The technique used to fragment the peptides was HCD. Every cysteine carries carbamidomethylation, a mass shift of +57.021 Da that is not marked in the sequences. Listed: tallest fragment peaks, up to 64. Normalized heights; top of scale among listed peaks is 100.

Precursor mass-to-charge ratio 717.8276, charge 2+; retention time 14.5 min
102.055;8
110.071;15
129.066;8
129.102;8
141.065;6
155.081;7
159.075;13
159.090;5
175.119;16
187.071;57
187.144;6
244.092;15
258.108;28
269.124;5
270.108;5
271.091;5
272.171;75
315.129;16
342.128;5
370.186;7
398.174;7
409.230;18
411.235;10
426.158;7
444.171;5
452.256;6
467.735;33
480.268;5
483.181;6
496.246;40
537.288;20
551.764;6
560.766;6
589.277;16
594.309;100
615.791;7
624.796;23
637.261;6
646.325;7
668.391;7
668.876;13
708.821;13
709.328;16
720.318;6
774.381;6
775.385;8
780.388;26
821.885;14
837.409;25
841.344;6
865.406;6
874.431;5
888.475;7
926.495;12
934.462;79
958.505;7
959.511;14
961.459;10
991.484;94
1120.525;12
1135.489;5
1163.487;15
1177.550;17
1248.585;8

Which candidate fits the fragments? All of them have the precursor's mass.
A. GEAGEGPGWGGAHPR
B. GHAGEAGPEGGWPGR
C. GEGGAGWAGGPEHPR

A.

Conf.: 0.99
Labelled peaks:
| m/z | ion |
|---|---|
| 102.055 | immonium E |
| 110.071 | immonium H |
| 129.066 | internal-AG |
| 155.081 | internal-GP |
| 159.075 | a2 |
| 159.090 | immonium W |
| 175.119 | y1 |
| 187.071 | b2 |
| 244.092 | internal-GEG |
| 258.108 | b3 |
| 272.171 | y2 |
| 315.129 | b4 |
| 409.230 | y3 |
| 426.158 | b5-H2O |
| 444.171 | b5 |
| 467.735 | y9++ |
| 480.268 | y4 |
| 483.181 | b6-H2O |
| 496.246 | y10++ |
| 537.288 | y5 |
| 551.764 | y11-H2O++ |
| 560.766 | y11++ |
| 589.277 | y12++ |
| 594.309 | y6 |
| 615.791 | y13-H2O++ |
| 624.796 | y13++ |
| 637.261 | b8-H2O |
| 708.821 | precursor-H2O++ |
| 709.328 | precursor-H2O++ 13C |
| 780.388 | y7 |
| 837.409 | y8 |
| 841.344 | b9 |
| 934.462 | y9 |
| 991.484 | y10 |
| 1120.525 | y11 |
| 1135.489 | a13 |
| 1163.487 | b13 |
| 1177.550 | y12 |
| 1248.585 | y13 |